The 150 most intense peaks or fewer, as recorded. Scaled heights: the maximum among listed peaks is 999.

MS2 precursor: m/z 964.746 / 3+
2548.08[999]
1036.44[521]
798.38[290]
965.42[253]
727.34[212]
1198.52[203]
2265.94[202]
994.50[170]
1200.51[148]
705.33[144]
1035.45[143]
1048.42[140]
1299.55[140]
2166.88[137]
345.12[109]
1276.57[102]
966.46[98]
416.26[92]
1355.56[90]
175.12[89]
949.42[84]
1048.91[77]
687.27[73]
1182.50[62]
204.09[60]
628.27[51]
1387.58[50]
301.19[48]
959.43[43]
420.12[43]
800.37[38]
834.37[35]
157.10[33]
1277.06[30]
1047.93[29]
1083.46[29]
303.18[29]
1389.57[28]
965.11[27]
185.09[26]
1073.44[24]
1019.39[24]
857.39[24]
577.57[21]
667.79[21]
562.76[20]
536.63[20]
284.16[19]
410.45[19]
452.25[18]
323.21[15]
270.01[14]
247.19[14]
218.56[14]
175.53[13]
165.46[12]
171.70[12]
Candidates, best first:
* SPC[Carbamidomethyl]PSVVAPVC[Carbamidomethyl]GSDASTYSNEC[Carbamidomethyl]ELQR + a sodium ion in place of a proton (+21.982 Da) (site open) (prob. 90%)
From protein: Agrin (AGRN, O00468)
Organism: Homo sapiens
Observed mass: 2891.216 Da
Identified fragments:
ion	m/z
y1+	175.12
y2+	303.18
y3+	416.26
y5+	705.33
y6+	834.37
y8+	1035.45
y9+	1198.52
y10+	1299.55
y18++	1047.93
y19++	1083.46
y21++	1182.50
y23+	2548.08
b2+	185.09
b3+	345.12
b6+	628.27
b7+	727.34
b8+	798.38
b10+	994.50
a2+	157.10
int PSV	284.16

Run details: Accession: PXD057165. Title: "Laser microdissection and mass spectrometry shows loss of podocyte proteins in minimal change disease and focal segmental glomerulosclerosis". The sample analysed here came from Homo sapiens. The proteins underwent trypsin digestion. These spectra were measured on Q Exactive.